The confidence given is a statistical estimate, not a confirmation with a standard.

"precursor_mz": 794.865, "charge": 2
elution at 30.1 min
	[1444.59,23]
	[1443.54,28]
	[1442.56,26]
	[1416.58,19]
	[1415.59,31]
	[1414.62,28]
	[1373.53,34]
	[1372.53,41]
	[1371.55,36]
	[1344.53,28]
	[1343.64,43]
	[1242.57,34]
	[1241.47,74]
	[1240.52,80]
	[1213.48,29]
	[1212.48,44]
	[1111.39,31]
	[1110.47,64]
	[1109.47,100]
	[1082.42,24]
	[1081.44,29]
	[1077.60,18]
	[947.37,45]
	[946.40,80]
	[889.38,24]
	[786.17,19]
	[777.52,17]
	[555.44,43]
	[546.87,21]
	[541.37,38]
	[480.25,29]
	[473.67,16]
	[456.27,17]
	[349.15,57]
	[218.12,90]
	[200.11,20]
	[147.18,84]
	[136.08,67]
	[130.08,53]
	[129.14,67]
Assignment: ALRDNSTMGYMMAK - confident, 99%
PTMs: none
Chemical formula: C65H109N19O21S3
Cleavages seen: 7 of 13
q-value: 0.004
Precursor neutral mass: 1587.715 Da
Annotated peaks: y1-H2O 129.14; Imm-Y 136.08; y1 147.18; y2-H2O 200.11; y2 218.12; y3 349.15; b4 456.27; b9++ 473.67; y4 480.25; b10++ 555.44; precursor-H2O++ 786.17; b8 889.38; b9 946.40; b9 isotope 947.37; a10 1081.44; b10 1109.47; b10 isotope 1110.47; b11 1240.52; b11 isotope 1241.47; b12 1371.55; a13 1414.62; b13 1442.56; b13 isotope 1443.54

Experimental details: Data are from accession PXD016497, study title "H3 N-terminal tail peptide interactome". Source species: Xenopus laevis. Sample conditions: material: egg extract; extract: biotinylated H3.3 N-terminal tail peptide pull-down, streptavidin beads. Protein cleavage by trypsin. How were the spectra acquired? On Orbitrap Fusion, using HCD. The fragment scans are low resolution (about ±0.5 m/z).